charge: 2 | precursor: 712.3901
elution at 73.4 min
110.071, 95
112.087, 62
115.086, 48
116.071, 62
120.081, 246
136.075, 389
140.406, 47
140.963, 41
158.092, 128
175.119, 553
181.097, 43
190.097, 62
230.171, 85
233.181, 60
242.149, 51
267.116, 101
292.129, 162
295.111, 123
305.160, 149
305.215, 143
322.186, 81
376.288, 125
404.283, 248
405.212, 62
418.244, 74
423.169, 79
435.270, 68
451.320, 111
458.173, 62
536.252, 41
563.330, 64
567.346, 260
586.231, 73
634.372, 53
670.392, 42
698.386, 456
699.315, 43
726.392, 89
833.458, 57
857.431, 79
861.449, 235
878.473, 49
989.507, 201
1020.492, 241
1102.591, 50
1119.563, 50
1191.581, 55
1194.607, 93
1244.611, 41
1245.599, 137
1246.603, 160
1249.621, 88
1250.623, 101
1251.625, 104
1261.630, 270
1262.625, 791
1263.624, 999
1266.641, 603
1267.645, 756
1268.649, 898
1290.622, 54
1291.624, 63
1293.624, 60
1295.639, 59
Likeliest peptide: [TMTpro]-VYMYQLFR
Confidence: very high, 99%
Molecular formula: C62[13C]7H103N13[15N]2O15S | Calculated monoisotopic mass: 1422.7654 Da | Mass error: +0.2 ppm | Share of listed intensity explained: 40% | Bond coverage: 7 of 7 | Protein match: Glycogen synthase kinase-3 alpha (GSK3A, P49840) | Organism: Homo sapiens | Neutral mass: 1422.766 Da
Assigned peaks:
175.119 → y1
322.186 → y2
435.270 → y3
563.330 → y4
726.392 → y5
857.431 → y6
1020.492 → y7
404.283 → b1
567.346 → b2
698.386 → b3
861.449 → b4
989.507 → b5
1102.591 → b6
158.092 → y1-NH3
305.160 → y2-NH3
418.244 → y3-NH3
376.288 → a1
670.392 → a3
833.458 → a4
405.212 → internal YQL
423.169 → internal MYQ
458.173 → internal YMY
536.252 → internal MYQL
586.231 → internal YMYQ
112.087 → imm. R-NH3
120.081 → imm. F
136.075 → imm. Y
305.215 → intact tag

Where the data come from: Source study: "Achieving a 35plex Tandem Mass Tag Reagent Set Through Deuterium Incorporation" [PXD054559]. Sample species: Homo sapiens. Sample details: material: cells. Peptides were produced with trypsin as the protease. The data were collected using HCD fragmentation.